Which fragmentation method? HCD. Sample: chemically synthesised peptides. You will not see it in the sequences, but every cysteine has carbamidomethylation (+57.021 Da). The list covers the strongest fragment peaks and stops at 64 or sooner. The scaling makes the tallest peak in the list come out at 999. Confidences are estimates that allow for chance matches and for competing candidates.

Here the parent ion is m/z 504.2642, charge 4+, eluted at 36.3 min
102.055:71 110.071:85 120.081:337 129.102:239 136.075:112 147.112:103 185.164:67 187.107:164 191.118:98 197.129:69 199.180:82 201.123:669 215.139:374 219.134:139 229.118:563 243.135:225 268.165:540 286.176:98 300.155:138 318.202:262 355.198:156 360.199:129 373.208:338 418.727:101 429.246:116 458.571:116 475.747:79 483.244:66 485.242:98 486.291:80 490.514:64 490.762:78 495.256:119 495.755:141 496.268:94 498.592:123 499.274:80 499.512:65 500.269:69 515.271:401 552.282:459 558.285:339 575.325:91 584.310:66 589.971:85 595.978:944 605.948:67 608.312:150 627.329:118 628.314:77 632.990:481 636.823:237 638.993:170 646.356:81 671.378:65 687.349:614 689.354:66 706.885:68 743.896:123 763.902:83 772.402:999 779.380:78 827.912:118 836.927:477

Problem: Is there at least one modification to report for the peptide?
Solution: Modifications to report: none.

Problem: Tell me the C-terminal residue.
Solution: R, that is, arginine.

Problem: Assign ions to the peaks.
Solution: 360.199 (y3 +GQR); 575.325 (y5 +SK); 418.727 (y7²⁺ +FN); 483.244 (y8²⁺ +E); 608.312 (y10²⁺ +HI); 636.823 (y11²⁺ +G); 687.349 (y12²⁺ +T); 458.571 (y12³⁺); 743.896 (y13²⁺ +L); 496.268 (y13³⁺); 772.402 (y14²⁺ +G); 515.271 (y14³⁺); 836.927 (y15²⁺ +E); 558.285 (y15³⁺); 595.978 (y16³⁺ +L); 638.993 (y17³⁺ +E); 229.118 (b2 +VE); 552.282 (b15³⁺); 628.314 (y11-NH3²⁺); 201.123 (a2); 197.129 (internal LT-H2O); 215.139 (internal LT); 243.135 (internal EL); 300.155 (internal LEG); 102.055 (imm(E)); 110.071 (imm(H)); 120.081 (imm(F))

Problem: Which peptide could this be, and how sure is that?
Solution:
- VELEGLTGHIEFNSKGQR 0.99

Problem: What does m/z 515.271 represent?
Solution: m/z 515.271 is labelled y14³⁺, which refers to the last 14 residues (GLTGHIEFNSKGQR), charge 3+.

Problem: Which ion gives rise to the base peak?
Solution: The signal at m/z 772.402 is annotated y14²⁺: the last 14 residues (GLTGHIEFNSKGQR), charge 2+.

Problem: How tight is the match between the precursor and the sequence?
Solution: Calculation gives m/z 504.2643, hence an error of -0.1 ppm.